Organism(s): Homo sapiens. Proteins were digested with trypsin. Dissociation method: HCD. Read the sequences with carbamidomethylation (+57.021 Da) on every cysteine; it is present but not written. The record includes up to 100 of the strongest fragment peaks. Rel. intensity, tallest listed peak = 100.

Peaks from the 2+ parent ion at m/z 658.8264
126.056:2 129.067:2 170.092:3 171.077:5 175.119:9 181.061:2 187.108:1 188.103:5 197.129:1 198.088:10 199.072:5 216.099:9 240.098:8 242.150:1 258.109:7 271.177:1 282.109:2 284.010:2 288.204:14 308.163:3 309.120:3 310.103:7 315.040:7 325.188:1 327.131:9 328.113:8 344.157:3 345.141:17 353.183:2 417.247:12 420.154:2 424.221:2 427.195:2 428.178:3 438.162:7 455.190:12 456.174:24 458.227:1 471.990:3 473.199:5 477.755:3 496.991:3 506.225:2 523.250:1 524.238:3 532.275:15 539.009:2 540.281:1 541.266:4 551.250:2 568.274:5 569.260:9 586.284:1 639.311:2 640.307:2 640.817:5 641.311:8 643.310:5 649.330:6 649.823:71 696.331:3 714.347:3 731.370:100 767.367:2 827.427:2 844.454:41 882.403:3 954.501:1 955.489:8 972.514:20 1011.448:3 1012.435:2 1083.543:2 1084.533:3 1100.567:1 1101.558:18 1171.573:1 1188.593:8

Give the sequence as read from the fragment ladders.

The 2+ precursor at m/z 658.8264 corresponds to a neutral mass of 1315.638 Da.

Reading from the C-terminal end, the y series starts at water plus a proton (19.018):
y1 175.119: +156.101 = R
y2 288.204: +113.085 = L/I
y3 417.247: +129.043 = E
y4 532.275: +115.028 = D
y6 731.370: +199.095 = tentatively A + Q, order unknown
y7 844.454: +113.084 = L/I
y8 972.514: +128.060 = Q
y9 1101.558: +129.044 = possibly E
y10 1188.593: +87.035 = S
What remains between the final y ion and the whole peptide (MH+)? 128.05 = Q

b-ion ladder, read starting at the N-terminus, from a single proton (1.007):
b2 216.099: +215.092 = tentatively N + T, or Q + S, order unknown
b3 345.141: +129.042 = possibly E
b4 473.199: +128.058 = Q
b5 586.284: +113.085 = L/I

Sequence with mass gaps: QS<gap 129.042>QL<gap 199.095>DELR. L = Leu or Ile.

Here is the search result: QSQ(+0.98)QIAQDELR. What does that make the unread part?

129.042 = Q(+0.98) (calculated 129.043)
199.095 = AQ (calculated 199.096)
Peptide mass: 1315.637 Da (calculated).

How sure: 99%
Identified fragments:
175.119  y(1)+
288.204  y(2)+
417.247  y(3)+
532.275  y(4)+
731.370  y(6)+
844.454  y(7)+
972.514  y(8)+
1101.558  y(9)+
1188.593  y(10)+
216.099  b(2)+
345.141  b(3)+
473.199  b(4)+
586.284  b(5)+
271.177  y(2)-NH3+
643.310  y(5)-NH3+
714.347  y(6)-NH3+
827.427  y(7)-NH3+
954.501  y(8)-H2O+
955.489  y(8)-NH3+
477.755  y(8)-H2O++
1083.543  y(9)-H2O+
1084.533  y(9)-NH3+
198.088  b(2)-H2O+
199.072  b(2)-NH3+
327.131  b(3)-H2O+
328.113  b(3)-NH3+
455.190  b(4)-H2O+
456.174  b(4)-NH3+
568.274  b(5)-H2O+
569.260  b(5)-NH3+
639.311  b(6)-H2O+
767.367  b(7)-H2O+
882.403  b(8)-H2O+
1011.448  b(9)-H2O+
188.103  a(2)+
649.823  precursor-H2O++
242.150  QI internal
258.109  Q(+0.98)Q internal
458.227  SQ(+0.98)QI internal